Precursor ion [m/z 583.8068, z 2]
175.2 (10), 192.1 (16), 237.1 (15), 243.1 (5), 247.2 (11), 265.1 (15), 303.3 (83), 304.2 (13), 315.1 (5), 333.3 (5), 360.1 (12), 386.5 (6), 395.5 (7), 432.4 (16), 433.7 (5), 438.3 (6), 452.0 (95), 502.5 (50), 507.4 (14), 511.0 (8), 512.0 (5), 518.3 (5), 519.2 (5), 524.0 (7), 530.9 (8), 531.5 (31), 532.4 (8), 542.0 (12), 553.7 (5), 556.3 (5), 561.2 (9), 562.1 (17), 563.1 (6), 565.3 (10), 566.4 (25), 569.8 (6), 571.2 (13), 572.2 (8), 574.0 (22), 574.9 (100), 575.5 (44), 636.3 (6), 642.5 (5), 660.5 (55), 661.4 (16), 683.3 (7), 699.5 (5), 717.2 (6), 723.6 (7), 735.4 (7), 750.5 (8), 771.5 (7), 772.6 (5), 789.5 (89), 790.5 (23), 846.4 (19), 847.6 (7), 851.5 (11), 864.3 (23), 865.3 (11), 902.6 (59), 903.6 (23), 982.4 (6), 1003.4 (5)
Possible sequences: {"YTIEEVEKR": "near certain, 99%"}
Chemical formula: C51H83N13O18
Theoretical neutral mass: 1165.5979 Da
Share of listed intensity explained: 71%
Cleavages seen: 8 of 8
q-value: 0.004
Observed mass: 1165.599 Da
Fragment ions: y(1) 175.2, a(2) 237.1, b(2)-H2O 247.2, b(2) 265.1, y(2) 303.3, b(3)-H2O 360.1, y(6)++ 395.5, y(3) 432.4, y(7)++ 452.0, y(8)++ 502.5, b(4) 507.4, y(4) 531.5, y(4) M+1 532.4, prec-H2O++ 574.9, b(5) 636.3, y(5)-H2O 642.5, y(5) 660.5, y(5) M+1 661.4, b(6) 735.4, y(6)-H2O 771.5, y(6) 789.5, y(6) M+1 790.5, b(7)-H2O 846.4, b(7)-H2O M+1 847.6, b(7) 864.3, b(7) M+1 865.3, y(7) 902.6, y(7) M+1 903.6

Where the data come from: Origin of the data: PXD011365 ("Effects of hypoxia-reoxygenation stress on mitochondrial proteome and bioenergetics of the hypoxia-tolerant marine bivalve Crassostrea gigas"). Species: Magallana gigas. Recorded for this sample: material: gill mitochondria. enzyme=trypsin. Fragmentation was done with CID. MS2 resolution: low (0.5 m/z tolerance).